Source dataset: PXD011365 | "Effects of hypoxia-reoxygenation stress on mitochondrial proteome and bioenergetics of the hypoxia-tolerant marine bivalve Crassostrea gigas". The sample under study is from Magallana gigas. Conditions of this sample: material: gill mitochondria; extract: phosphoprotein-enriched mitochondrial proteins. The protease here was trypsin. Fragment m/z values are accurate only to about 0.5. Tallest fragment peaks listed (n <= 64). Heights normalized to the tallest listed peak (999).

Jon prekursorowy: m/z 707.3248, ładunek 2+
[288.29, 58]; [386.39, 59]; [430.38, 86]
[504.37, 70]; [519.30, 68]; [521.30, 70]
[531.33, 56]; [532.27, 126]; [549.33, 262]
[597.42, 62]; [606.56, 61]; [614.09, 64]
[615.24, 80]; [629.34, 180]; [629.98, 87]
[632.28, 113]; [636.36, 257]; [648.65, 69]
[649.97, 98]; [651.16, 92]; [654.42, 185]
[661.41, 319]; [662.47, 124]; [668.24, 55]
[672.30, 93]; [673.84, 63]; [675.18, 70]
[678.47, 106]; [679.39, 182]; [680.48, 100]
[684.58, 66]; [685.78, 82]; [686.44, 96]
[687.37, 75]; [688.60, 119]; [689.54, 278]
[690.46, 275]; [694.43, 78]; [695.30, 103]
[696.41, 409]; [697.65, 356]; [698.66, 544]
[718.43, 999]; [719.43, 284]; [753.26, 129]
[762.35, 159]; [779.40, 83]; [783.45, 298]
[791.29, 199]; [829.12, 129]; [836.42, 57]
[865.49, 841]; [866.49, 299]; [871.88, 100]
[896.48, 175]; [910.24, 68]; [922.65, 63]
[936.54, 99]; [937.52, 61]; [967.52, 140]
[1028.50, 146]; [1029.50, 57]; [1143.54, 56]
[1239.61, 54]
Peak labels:
288.29: y(2)
386.39: b(4)
521.30: a(5)
531.33: b(5)-H2O
532.27: b(5)-NH3
549.33: b(5)
629.34: y(10) 2+
661.41: y(5)
662.47: y(5) iso1
679.39: b(6)-NH3
680.48: b(6)-NH3 iso1
696.41: b(6)
698.66: p-H2O 2+
718.43: y(6)
719.43: y(6) iso1
753.26: b(7)
865.49: y(7)
866.49: y(7) iso1
1028.50: y(8)
1029.50: y(8) iso1
1143.54: y(9)
Possible peptides:
- GVNDYFGPM[Oxidation]EIR (0.99)
Precursor error: -3.1 ppm | Share of listed intensity explained: 51% | Observed mass: 1412.635 Da | Residues whose order the peaks leave open: G1-V2, P8-E10, I11-R12